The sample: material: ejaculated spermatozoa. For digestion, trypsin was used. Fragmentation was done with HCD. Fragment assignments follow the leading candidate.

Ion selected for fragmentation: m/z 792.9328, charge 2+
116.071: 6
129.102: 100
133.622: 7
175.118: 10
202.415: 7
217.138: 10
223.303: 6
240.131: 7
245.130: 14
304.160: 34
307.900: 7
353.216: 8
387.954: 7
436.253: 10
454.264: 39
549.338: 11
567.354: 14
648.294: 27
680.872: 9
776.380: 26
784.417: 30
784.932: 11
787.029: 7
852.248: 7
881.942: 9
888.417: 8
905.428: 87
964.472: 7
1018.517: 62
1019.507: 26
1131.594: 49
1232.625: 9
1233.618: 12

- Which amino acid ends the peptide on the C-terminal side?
  Arginine, R.

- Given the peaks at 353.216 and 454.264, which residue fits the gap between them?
  The interval measures 101.048 and matches threonine (T), residue mass 101.048.

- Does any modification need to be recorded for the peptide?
  Yes, it carries cyclisation to pyroglutamate on the N-terminus.

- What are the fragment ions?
  175.118 y1 | 304.160 y2 | 353.216 b3 | 436.253 b4-H2O | 454.264 b4 | 549.338 b5-H2O | 567.354 b5 | 648.294 y5 | 680.872 y11^2 | 776.380 y6 | 784.417 precursor-NH3^2 | 905.428 y7 | 1018.517 y8 | 1131.594 y9

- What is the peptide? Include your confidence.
  #1 [-17.0265]-QIKTLIEKTNEER | 0.99